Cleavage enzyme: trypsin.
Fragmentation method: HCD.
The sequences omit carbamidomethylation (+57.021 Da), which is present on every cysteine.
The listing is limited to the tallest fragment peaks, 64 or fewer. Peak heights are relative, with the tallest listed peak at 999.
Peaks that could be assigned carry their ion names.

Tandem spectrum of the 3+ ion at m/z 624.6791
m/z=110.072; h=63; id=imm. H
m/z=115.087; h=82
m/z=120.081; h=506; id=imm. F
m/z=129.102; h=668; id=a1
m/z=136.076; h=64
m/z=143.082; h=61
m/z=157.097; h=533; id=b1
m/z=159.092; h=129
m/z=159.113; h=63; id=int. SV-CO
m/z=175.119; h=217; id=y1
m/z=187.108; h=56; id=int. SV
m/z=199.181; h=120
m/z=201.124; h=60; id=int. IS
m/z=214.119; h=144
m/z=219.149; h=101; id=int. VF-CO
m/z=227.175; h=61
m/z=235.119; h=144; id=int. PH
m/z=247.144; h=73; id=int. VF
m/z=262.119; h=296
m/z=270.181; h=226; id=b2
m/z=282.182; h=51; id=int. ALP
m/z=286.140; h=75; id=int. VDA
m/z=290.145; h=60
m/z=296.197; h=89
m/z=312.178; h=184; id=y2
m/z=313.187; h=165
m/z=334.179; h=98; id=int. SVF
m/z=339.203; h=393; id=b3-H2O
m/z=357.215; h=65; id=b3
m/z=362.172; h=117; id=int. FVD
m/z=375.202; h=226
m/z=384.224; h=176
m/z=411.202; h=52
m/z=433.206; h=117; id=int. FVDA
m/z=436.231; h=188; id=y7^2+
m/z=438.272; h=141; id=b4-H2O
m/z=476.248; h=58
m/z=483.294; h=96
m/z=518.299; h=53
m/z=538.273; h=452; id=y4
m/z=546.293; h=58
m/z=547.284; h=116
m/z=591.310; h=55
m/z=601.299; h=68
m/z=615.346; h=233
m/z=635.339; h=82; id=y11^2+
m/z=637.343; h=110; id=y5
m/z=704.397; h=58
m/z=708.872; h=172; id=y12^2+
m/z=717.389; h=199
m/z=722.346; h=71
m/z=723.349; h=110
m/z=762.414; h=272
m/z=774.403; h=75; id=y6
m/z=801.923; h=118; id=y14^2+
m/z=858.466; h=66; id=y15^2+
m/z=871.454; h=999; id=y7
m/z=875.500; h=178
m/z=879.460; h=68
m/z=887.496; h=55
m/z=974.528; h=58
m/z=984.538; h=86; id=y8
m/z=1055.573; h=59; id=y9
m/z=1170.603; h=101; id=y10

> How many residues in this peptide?
The peptide is 16 residues long.

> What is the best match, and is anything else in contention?
[Carbamyl]-IISVFVDALPHVPEHR, very strong, 99%